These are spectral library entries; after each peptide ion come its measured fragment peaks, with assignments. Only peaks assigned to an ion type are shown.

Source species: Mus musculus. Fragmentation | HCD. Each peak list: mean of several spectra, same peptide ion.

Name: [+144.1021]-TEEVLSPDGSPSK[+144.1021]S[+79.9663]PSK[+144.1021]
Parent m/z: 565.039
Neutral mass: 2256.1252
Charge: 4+
# m/z	intensité %	attribution
145.109	14	tag ion
157.097	8	int. SP-CO
185.092	14	int. SP
213.087	21	int. PD
246.157	7	b1
270.108	11	int. PDG
291.215	16	y1
357.142	11	int. SPDG
375.199	13	b2
378.247	5	y2
408.762	5	y5-H3PO4(2+)
452.281	8	y6-H3PO4(2+)
475.301	41	y3
476.248	7	a3
485.577	9	y11(3+)
485.909	12	y11(3+) 13C
500.805	78	y7-H3PO4(2+)
504.243	82	b3
544.322	17	y4-H3PO4
549.795	16	y7(2+)
572.833	45	y9-H3PO4(2+)
575.313	12	a4
585.302	5	y14(3+)
603.311	100	b4
630.346	41	y10-H3PO4(2+)
678.872	43	y11-H3PO4(2+)
716.397	36	b5
722.388	9	y12-H3PO4(2+)
727.861	5	y11(2+)
728.362	6	y11(2+) 13C
785.413	21	b6-H2O
803.431	12	b6
Certainty: 0.98